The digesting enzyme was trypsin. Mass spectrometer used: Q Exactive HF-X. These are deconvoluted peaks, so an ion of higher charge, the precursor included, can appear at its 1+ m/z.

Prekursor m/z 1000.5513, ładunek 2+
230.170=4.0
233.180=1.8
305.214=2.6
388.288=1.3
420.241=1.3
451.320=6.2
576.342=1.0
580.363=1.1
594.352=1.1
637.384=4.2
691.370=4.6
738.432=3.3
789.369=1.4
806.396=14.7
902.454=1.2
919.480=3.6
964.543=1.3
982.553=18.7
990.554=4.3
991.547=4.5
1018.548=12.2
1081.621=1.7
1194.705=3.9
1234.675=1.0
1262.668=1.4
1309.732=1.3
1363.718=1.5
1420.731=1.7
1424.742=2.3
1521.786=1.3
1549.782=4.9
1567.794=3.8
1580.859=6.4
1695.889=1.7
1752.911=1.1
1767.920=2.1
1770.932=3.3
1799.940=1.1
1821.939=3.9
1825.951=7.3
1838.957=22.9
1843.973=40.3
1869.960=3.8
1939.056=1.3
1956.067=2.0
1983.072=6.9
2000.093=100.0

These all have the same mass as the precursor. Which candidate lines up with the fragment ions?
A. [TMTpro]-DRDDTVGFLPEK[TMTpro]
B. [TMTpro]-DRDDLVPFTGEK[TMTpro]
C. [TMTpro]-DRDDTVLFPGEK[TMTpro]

Answer: B

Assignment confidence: 99%
Ions assigned: [(451.320, "y1"), (580.363, "y2"), (637.384, "y3"), (738.432, "y4"), (982.553, "y6"), (1081.621, "y7"), (1194.705, "y8"), (1309.732, "y9"), (1580.859, "y11"), (420.241, "b1"), (576.342, "b2"), (691.370, "b3"), (806.396, "b4"), (919.480, "b5"), (1018.548, "b6"), (1262.668, "b8"), (1363.718, "b9"), (1420.731, "b10"), (1549.782, "b11"), (964.543, "y6-H2O"), (789.369, "b4-NH3"), (902.454, "b5-NH3"), (990.554, "a6"), (1234.675, "a8"), (1521.786, "a11"), (991.547, "parent-H2O++"), (2000.093, "parent"), (305.214, "intact tag")]